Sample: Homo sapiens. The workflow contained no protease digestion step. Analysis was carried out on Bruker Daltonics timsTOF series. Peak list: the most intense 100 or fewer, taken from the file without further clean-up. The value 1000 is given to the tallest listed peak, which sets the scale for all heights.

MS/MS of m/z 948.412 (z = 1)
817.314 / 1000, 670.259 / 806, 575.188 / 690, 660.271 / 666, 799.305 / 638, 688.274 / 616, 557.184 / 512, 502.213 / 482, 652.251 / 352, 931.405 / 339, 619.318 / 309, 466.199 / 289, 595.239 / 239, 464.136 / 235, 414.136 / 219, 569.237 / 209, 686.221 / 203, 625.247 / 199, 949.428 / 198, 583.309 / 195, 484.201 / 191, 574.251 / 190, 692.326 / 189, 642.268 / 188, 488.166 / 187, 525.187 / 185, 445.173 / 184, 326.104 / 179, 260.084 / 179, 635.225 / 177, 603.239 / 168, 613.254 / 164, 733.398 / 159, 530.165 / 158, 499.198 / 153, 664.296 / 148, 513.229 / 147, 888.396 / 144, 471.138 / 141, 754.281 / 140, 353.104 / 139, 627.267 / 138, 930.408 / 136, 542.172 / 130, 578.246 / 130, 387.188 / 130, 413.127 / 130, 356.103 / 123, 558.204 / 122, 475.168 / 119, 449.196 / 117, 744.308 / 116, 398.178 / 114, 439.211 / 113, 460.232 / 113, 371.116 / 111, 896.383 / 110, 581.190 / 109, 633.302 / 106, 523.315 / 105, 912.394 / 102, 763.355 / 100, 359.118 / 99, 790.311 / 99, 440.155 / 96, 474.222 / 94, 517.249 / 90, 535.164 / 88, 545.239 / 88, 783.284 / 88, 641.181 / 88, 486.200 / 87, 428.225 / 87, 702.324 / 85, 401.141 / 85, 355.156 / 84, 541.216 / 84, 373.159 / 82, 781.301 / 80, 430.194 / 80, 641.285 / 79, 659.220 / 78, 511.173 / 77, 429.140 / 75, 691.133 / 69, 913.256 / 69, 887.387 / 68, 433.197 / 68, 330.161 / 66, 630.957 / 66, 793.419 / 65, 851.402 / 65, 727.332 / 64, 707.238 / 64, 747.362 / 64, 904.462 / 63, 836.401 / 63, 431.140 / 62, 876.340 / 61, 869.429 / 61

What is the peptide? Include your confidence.
  GEEDGSLEL 0.99

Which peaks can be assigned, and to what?
int. DGS 260.084
int. SLE 330.161
int. GSLE 387.188
b_4-H2O+ 413.127
b_4+ 431.140
b_5+ 488.166
b_6-H2O+ 557.184
b_6+ 575.188
y_6+ 633.302
a_7+ 660.271
b_7-H2O+ 670.259
b_7+ 688.274
b_8-H2O+ 799.305
b_8+ 817.314
precursor-H2O+ 930.408